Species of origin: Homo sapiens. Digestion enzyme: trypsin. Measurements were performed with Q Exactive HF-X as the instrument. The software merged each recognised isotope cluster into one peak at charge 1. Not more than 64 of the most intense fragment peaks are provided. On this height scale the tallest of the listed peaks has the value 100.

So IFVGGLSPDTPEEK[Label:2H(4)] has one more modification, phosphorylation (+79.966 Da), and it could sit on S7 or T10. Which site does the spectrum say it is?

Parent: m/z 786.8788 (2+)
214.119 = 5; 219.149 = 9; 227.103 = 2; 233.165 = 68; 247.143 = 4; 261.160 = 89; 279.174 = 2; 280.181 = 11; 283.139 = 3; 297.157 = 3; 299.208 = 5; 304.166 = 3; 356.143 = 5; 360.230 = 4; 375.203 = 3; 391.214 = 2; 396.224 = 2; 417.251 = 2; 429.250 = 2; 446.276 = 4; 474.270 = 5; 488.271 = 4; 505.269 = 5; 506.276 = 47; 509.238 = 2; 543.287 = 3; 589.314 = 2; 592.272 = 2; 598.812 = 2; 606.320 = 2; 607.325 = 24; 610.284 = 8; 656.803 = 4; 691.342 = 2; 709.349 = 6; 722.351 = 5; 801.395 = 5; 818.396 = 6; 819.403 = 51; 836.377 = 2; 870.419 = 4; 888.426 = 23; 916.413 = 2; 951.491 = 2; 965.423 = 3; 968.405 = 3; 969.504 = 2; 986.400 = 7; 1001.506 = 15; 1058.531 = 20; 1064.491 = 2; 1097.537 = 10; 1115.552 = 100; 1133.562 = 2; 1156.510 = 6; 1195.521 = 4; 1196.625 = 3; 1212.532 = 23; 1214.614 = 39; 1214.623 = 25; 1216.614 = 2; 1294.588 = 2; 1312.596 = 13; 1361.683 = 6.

S7 carries the modification: IFVGGLS[Phospho]PDTPEEK[Label:2H(4)]. With the modification on S7 there is a fit to y5 at 607.325, y6 at 722.351 and y7 at 819.403; with it on T10 there is not.

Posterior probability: 99%
Ions assigned:
int VGG	214.12
int FV-CO	219.15
int PE	227.10
a2	233.17
int FV	247.14
b2	261.16
y2	280.18
int FVG	304.17
int PEE	356.14
b3	360.23
y3-H2O	391.21
b4	417.25
a5	446.28
b5	474.27
y4-H2O	488.27
y4	506.28
y5-H2O	589.31
y5	607.33
y12 2+	656.80
y6	722.35
y7-H2O	801.40
y7	819.40
y8-H3PO4	888.43
b10-H3PO4	969.50
y8	986.40
y9-H3PO4	1001.51
y10-H3PO4	1058.53
y11-H3PO4	1115.55
y10	1156.51
y11-H2O	1195.52
y12-H3PO4	1214.62
y12-H2O	1294.59
y12	1312.60
y13-H3PO4	1361.68